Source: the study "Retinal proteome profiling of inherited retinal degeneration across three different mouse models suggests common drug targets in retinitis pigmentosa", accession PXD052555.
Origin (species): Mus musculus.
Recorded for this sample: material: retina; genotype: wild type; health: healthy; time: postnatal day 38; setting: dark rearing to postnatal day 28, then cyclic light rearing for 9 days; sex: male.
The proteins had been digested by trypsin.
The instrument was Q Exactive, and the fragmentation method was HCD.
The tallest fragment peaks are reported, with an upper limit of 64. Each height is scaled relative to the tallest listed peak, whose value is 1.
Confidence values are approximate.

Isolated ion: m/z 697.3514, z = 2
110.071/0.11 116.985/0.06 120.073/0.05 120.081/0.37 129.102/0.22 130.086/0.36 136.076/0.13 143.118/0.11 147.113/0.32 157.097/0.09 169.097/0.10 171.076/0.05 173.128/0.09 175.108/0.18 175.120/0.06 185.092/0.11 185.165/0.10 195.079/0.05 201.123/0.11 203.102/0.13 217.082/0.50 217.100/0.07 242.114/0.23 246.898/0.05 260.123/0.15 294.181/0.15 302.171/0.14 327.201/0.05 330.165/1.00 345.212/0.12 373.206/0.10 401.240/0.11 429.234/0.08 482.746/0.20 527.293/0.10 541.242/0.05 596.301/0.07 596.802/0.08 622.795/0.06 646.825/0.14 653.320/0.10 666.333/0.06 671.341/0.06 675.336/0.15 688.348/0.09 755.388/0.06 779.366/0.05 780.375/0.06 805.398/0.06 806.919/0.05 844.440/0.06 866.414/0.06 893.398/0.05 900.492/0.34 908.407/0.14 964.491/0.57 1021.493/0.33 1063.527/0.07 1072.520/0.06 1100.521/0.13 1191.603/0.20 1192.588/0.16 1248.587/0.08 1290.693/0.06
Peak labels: y1 +K 147.11 | y2 +F 294.18 | y7 908.41 | y8 +I 1021.49 | y10 +GI 1191.60 | y10^2 596.30 | y11^2 +T 646.83 | b2 +TT 203.10 | b3 +G 260.12 | b4 +I 373.21 | b8 866.41 | b10 +FS 1100.52 | y1-H2O 129.10 | y1-NH3 130.09 | b2-H2O 185.09 | b3-H2O 242.11 | a2 175.11 | a4 345.21 | a10 1072.52 | parent-H2O^2 688.35 | imm F 120.08 | y10^2 M+1 596.80
Best candidate: TTGIIETQFSFK with a sodium ion in place of a proton (+21.982 Da); the site is not settled [fairly confident]